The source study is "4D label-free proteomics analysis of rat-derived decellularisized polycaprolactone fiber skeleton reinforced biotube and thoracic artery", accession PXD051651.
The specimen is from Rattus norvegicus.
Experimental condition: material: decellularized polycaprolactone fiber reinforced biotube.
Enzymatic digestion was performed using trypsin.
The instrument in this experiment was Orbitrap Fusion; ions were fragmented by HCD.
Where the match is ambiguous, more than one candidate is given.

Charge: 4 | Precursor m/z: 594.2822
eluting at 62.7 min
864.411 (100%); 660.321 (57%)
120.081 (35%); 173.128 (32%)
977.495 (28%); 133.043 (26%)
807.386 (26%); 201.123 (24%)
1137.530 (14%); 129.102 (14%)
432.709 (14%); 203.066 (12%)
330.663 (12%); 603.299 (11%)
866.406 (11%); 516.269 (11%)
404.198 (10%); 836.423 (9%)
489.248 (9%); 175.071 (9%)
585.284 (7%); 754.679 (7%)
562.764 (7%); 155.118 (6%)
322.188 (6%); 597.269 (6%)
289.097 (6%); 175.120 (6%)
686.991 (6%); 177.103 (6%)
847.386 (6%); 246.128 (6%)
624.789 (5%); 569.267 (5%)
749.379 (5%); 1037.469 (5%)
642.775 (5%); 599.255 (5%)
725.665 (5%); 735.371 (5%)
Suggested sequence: LSDSGFKLTC[Carbamidomethyl]QC[Carbamidomethyl]LGFGSGHFR (high)
PTMs: carbamidomethylation on C10 and carbamidomethylation on C12
Elemental formula: C103H156N30O31S2
Theoretical neutral mass: 2373.0994 Da
Error: +0.1 ppm
Share of listed intensity explained: 83%
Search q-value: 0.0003
Precursor neutral mass: 2373.100 Da
Residues whose order the peaks leave open: L1-S2, S4-K7, L8-Q11, G18-H19
Fragment annotation: 864.411 (y8), 660.321 (y6), 120.081 (imm(F)), 173.128 (a2), 977.495 (y9), 133.043 (imm(C(cam))), 807.386 (y7), 201.123 (b2), 1137.530 (y10), 432.709 (y8 2+), 203.066 (internal-SD), 330.663 (y6 2+), 603.299 (y5), 516.269 (y4), 404.198 (y7 2+), 489.248 (y9 2+), 175.071 (internal-SD-CO), 585.284 (y5-H2O), 322.188 (y2), 289.097 (internal-C[Carbamidomethyl]Q), 175.120 (y1), 686.991 (y18 3+), 847.386 (y8-NH3), 624.789 (y11-NH3 2+), 569.267 (y10 2+), 735.371 (b7)